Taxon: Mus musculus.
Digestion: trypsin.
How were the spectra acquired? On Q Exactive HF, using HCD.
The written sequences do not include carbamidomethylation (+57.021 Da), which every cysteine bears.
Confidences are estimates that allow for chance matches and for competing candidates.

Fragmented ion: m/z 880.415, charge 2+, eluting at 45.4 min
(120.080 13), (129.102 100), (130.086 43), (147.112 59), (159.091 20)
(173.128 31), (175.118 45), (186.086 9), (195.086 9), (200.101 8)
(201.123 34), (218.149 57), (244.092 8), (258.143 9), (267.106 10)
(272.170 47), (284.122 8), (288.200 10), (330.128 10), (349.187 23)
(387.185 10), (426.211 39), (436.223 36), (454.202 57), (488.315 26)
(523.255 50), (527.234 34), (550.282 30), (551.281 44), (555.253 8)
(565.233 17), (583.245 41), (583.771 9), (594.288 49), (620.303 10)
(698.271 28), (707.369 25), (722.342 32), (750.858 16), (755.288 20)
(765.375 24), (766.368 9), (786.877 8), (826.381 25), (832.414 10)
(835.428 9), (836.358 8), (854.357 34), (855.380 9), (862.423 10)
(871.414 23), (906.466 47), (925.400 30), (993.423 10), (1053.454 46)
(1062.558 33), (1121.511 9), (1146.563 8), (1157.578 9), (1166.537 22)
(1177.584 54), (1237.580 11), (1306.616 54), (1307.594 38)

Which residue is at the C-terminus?
Lysine (K).

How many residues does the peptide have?
18 residues long.

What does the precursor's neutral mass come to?
1758.815 Da, where the mass equals 2 times (m/z − 1.00728).

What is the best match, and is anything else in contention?
TSAGHEDGVAQLASSMAK
Conf.: 99%
Could also be: none found

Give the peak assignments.
y(1) = 147.11 | y(2) = 218.15 | y(3) = 349.19 | y(4) = 436.22 | y(5) = 523.26 | y(6) = 594.29 | y(7) = 707.37 | y(8) = 835.43 | y(9) = 906.47 | y(11) = 1062.56 | y(12) = 1177.58 | y(13) = 1306.62 | y(14)^2 = 722.34 | y(15)^2 = 750.86 | b(5) = 454.20 | b(6) = 583.25 | b(7) = 698.27 | b(8) = 755.29 | b(9) = 854.36 | b(10) = 925.40 | b(11) = 1053.45 | b(11)^2 = 527.23 | b(12) = 1166.54 | b(12)^2 = 583.77 | b(13) = 1237.58 | y(1)-18 = 129.10 | y(1)-17 = 130.09 | y(2)-17 = 201.12 | b(6)-18 = 565.23 | b(9)-18 = 836.36 | b(14)-17 = 1307.59 | a(6) = 555.25 | parent-18^2 = 871.41 | GH internal = 195.09 | AQ internal = 200.10 | HE internal = 267.11

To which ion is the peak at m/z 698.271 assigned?
m/z 698.271 corresponds to b(7), i.e. the first 7 residues (TSAGHED), charge 1+.